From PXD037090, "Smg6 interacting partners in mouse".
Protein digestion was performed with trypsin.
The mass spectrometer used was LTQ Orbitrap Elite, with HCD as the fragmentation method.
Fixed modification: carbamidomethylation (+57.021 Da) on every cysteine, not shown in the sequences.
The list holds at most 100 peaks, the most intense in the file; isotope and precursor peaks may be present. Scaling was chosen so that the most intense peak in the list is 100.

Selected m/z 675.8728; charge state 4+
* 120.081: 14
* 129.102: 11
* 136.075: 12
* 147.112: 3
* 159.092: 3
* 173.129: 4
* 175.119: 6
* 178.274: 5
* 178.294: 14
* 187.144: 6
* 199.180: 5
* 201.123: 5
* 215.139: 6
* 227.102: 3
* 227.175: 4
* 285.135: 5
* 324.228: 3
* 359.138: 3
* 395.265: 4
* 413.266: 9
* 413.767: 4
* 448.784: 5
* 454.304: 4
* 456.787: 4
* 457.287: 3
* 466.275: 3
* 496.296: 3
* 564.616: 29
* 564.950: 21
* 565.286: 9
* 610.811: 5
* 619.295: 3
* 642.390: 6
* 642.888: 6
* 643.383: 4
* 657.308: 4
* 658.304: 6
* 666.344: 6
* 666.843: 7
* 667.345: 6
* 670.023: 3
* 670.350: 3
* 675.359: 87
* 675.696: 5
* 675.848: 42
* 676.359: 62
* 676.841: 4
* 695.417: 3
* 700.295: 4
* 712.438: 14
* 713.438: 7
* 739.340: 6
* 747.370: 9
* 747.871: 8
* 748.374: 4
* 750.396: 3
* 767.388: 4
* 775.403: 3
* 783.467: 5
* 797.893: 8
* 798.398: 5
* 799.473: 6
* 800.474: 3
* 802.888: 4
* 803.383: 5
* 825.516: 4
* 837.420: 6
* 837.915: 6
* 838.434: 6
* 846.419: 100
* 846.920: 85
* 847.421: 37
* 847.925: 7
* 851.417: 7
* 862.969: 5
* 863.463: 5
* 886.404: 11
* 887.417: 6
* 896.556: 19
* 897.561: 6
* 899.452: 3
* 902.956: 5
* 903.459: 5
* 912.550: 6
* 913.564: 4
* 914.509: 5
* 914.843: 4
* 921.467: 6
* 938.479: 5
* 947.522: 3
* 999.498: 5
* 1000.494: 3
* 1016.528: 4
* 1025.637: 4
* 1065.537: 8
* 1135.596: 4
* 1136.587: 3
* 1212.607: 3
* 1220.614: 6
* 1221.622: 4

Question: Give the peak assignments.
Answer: 175.119: y1; 466.275: y3; 846.419: y6; 1016.528: y8; 1220.614: y10; 610.811: y10++; 747.370: y12++; 797.893: y13++; 564.616: y14+++; 902.956: y15++; 938.479: y16++; 712.438: b6; 825.516: b7; 896.556: b8; 999.498: y8-NH3; 837.420: y14-H2O++; 695.417: b6-NH3; 199.180: LL-CO internal; 227.175: LL internal; 324.228: LLP internal; 359.138: PTC internal; 395.265: PLLA internal; 120.081: imm(F); 136.075: imm(Y); 564.950: y14+++ M+1; 565.286: y14+++ M+2; 713.438: b6 M+1; 747.871: y12++ M+1; 748.374: y12++ M+2; 798.398: y13++ M+1; 837.915: y14-H2O++ M+1; 847.421: y6 M+1; 897.561: b8 M+1; 903.459: y15++ M+1; 1000.494: y8-NH3 M+1; 1221.622: y10 M+1

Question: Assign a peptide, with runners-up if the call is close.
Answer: QFLLPLLAIPTCIGFGIHQDKYR
How sure: 99%
Close rivals: n/a

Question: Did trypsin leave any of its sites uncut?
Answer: Missed sites: 1, after K21.

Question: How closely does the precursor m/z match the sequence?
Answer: We calculate m/z 675.8728, so the error is 0.0 ppm.

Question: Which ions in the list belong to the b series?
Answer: b6, b7 and b8.

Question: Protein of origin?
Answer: Serine/threonine-protein kinase VRK3 (Vrk3, Q8K3G5), residues 212 to 234.